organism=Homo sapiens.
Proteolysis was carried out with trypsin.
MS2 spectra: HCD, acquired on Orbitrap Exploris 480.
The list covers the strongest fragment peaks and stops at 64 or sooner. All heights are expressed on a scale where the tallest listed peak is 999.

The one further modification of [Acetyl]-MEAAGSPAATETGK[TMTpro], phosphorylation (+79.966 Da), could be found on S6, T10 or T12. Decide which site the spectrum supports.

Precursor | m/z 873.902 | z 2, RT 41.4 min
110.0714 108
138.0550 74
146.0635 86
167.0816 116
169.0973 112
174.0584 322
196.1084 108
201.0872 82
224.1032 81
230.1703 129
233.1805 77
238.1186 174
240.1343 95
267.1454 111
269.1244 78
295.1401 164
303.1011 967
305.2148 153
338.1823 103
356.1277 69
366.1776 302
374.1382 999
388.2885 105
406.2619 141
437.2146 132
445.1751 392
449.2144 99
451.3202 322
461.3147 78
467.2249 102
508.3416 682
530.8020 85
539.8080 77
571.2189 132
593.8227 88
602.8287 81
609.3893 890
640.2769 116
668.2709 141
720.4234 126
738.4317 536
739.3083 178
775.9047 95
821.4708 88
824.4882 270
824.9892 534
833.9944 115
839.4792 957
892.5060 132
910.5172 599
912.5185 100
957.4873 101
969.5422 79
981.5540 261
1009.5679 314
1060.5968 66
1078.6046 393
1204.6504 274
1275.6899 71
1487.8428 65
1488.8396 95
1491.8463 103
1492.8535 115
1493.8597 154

y5 at 839.4792, y6 at 910.5172 and y8 at 1078.6046 can be matched with the modification on S6, but not with it on T10. Looking at y3 at 609.3893, y5 at 839.4792 and y6 at 910.5172, the match is with S6, not with T12. Result: site S6, [Acetyl]-MEAAGS[Phospho]PAATETGK[TMTpro].

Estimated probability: 99%
Peaks accounted for:
451.3202: y1
508.3416: y2
609.3893: y3
738.4317: y4
839.4792: y5
910.5172: y6
981.5540: y7
1078.6046: y8
539.8080: y8++
174.0584: b1
303.1011: b2
374.1382: b3
445.1751: b4
720.4234: y4-H2O
821.4708: y5-H2O
892.5060: y6-H2O
1060.5968: y8-H2O
530.8020: y8-H2O++
1204.6504: y10-H3PO4
602.8287: y10-H3PO4++
1275.6899: y11-H3PO4
356.1277: b3-H2O
571.2189: b6-H3PO4
668.2709: b7-H3PO4
739.3083: b8-H3PO4
146.0635: a1
169.0973: PA internal
201.0872: EA internal
240.1343: PAA internal
305.2148: intact tag